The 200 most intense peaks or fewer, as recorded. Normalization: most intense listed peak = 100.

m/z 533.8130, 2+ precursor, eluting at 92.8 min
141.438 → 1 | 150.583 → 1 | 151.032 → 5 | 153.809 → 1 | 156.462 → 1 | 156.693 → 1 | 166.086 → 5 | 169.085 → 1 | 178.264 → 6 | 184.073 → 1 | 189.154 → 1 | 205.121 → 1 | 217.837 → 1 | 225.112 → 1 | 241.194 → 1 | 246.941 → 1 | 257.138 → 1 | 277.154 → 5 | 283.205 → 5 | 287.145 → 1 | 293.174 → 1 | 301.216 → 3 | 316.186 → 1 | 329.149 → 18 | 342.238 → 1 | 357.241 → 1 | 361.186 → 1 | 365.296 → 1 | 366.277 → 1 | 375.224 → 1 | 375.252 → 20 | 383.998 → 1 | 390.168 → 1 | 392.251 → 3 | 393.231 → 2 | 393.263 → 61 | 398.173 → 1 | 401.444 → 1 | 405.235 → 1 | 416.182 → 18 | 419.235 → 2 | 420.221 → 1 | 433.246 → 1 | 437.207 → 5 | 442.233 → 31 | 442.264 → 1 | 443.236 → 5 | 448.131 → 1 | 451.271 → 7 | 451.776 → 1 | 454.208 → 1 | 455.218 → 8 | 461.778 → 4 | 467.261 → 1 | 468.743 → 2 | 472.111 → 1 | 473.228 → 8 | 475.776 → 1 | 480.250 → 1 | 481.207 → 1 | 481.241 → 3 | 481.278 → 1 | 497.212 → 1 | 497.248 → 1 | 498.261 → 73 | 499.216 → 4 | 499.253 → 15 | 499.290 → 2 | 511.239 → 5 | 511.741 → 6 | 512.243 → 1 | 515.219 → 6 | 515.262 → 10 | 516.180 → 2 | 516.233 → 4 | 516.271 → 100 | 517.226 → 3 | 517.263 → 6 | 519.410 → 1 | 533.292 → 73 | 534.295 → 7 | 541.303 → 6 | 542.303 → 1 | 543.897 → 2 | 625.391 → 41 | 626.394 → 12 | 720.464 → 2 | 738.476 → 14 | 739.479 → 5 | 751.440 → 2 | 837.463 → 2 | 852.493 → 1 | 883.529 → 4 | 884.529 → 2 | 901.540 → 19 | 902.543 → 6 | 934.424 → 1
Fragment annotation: y1 (166.086), b3 (316.186), y2 (329.149), y3 (442.233), y3 M+1 (443.236), y4 (541.303), y4 M+1 (542.303), b6 (625.391), b6 M+1 (626.394), b7-18 (720.464), b7 (738.476), b7 M+1 (739.479), y6 (751.440), y7 (852.493), b8-18 (883.529), b8-18 M+1 (884.529), b8 (901.540), b8 M+1 (902.543)
Ranked matches: {"TITPIVLYF": "firm, 99%"}
Mods: none; Elemental formula: C54H83N9O13; Calculated mass: 1065.6110 Da; Share of listed intensity explained: 25%; Cleavages seen: 6 of 8; Source protein: ORM1-like protein 3 (ORMDL3, Q8N138); Species: Homo sapiens

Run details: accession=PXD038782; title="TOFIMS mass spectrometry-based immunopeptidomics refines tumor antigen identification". Sample: Homo sapiens. The analysis was done without digesting the sample with a protease. The peptide ions were fragmented by CID.